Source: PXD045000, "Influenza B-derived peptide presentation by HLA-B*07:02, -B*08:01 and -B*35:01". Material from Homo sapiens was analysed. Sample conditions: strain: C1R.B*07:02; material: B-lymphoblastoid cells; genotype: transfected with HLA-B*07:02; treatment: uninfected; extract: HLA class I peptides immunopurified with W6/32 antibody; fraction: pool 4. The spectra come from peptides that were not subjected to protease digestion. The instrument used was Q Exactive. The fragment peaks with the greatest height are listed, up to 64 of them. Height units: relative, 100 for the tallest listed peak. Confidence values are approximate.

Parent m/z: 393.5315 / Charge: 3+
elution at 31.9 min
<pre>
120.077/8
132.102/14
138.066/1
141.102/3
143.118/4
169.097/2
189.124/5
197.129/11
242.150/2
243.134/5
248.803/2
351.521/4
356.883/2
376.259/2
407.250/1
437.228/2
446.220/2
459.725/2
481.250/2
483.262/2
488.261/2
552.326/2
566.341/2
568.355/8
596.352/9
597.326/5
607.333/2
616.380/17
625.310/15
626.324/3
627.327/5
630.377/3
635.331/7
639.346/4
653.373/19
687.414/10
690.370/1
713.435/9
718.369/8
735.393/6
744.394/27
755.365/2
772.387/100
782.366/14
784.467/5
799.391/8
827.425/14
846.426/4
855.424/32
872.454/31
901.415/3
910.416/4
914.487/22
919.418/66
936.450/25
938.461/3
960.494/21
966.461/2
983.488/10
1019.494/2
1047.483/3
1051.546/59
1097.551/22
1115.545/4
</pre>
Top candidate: HPRAYFM[Oxidation]QL
Est. probability: 98%
Mods: oxidation on M7; Formula: C54H79N15O13S; Error: +2.1 ppm; Protein match: DNA-directed RNA polymerase III subunit RPC10 (POLR3K, Q9Y2Y1); Protein positions: 74-82; Stretches of unproven order: H1-Y5
Labelled peaks: b(6) at 772.387 | b(7) at 919.418 | b(7)-CH4SO at 855.424 | a(6) at 744.394 | b(5) at 625.310 | y(1) at 132.102 | int PRAYFM[Oxidation] at 782.366 | b(8)-CH4SO at 983.488 | int PRAYF at 635.331 | a(5) at 597.326 | y(2)-NH3 at 243.134 | b(7)-H2O at 901.415 | b(8) at 1047.483 | b(6)-NH3 at 755.365 | int PRAY at 488.261 | y(2)-H2O at 242.150